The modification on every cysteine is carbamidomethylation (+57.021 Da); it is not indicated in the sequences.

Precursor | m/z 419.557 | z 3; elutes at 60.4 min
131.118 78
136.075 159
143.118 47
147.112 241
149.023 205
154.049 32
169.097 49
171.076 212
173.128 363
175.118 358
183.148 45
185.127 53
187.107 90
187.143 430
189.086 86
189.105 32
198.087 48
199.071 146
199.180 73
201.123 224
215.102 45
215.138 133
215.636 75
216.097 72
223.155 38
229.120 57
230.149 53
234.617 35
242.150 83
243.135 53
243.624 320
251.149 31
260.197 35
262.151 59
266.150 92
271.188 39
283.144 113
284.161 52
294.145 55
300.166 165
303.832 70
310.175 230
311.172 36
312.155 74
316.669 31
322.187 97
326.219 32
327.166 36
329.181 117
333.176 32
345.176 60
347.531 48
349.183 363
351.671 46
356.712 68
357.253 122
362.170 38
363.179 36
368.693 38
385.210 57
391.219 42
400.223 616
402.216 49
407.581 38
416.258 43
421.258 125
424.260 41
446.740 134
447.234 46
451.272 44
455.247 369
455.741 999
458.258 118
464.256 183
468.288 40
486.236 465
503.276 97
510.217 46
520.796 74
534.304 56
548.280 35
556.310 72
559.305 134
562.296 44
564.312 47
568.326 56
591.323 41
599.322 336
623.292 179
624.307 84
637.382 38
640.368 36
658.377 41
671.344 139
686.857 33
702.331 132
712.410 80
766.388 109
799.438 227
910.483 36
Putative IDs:
1. ESLQSLLHSSR (confidence 0.99)
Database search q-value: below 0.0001; From protein: Protein FAM91A1 isoform X7 (LOC103158860, A0A9J7GJ86); Position in protein: 753-763; Protein's organism: Cricetulus griseus; Measured neutral mass: 1255.649 Da
Marked peaks: 455.741 (y8-NH3²⁺), 400.223 (y7²⁺), 486.236 (y4), 455.247 (y8-H2O²⁺), 349.183 (y3), 173.128 (internal SL-CO), 175.118 (y1), 599.322 (y5), 243.624 (y4²⁺), 799.438 (y7), 201.123 (internal SL), 464.256 (y8²⁺), 300.166 (y5²⁺), 199.071 (b2-H2O), 329.181 (internal SLQ), 189.086 (a2), 242.150 (internal LQ), 712.410 (y6), 312.155 (b3-H2O), 520.796 (y9²⁺), 216.097 (internal QS), 356.712 (y6²⁺), 262.151 (y2), 347.531 (y9³⁺), 198.087 (internal QS-H2O), 564.312 (y10²⁺), 391.219 (y7-H2O²⁺), 223.155 (internal LH-CO), 910.483 (y8-NH3), 311.172 (internal SLQ-H2O), 234.617 (y4-H2O²⁺), 251.149 (internal LH)
Another precursor seems to contribute: TKDIEDVFYK [z=3] - 147.112 (y1), 230.149 (b2), 310.175 (y2), 345.176 (b3), 458.258 (b4), 556.310 (y4), 671.344 (y5), 702.331 (b6)

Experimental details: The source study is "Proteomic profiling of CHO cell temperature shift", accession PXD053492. The biological source of the sample is Cricetulus griseus. Experimental condition: strain: CHO-K1 (monoclonal antibody producing); material: cells; medium: SFM-II; treatment: temperature shift to 31 °C. The sample was digested using trypsin. The mass spectrometer used was Orbitrap Eclipse, with HCD as the fragmentation method.